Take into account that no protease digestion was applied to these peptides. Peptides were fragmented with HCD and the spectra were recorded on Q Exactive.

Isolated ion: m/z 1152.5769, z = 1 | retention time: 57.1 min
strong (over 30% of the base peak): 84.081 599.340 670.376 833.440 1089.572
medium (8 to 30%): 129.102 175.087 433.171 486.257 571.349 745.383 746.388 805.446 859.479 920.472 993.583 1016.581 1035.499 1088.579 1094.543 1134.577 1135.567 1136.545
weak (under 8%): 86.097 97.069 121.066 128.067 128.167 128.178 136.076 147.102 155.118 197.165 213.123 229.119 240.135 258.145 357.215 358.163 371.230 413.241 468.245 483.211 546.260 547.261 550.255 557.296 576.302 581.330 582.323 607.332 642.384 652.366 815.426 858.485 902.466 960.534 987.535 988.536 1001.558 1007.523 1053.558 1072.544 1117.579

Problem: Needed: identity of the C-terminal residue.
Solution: V, that is, valine.

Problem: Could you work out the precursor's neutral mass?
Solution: Using (m/z − 1.00728) × 1, the mass is 1151.570 Da.

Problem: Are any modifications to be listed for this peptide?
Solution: The answer is no.

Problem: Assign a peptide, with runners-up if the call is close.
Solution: {"KEVEIAYSDV": "almost certain"}

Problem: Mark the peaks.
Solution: 84.08 Imm-K-17; 86.10 Imm-L/I; 136.08 Imm-Y; 258.15 b(2); 357.22 b(3); 358.16 int EVE; 413.24 int VEIA; 483.21 y(4); 486.26 b(4); 571.35 a(5); 581.33 b(5)-18; 599.34 b(5); 642.38 a(6); 652.37 b(6)-18; 670.38 b(6); 805.45 a(7); 815.43 b(7)-18; 833.44 b(7); 902.47 b(8)-18; 920.47 b(8); 1035.50 b(9); 1134.58 precursor-18

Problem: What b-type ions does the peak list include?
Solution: b2, b3, b4, b5, b6, b7, b8 and b9.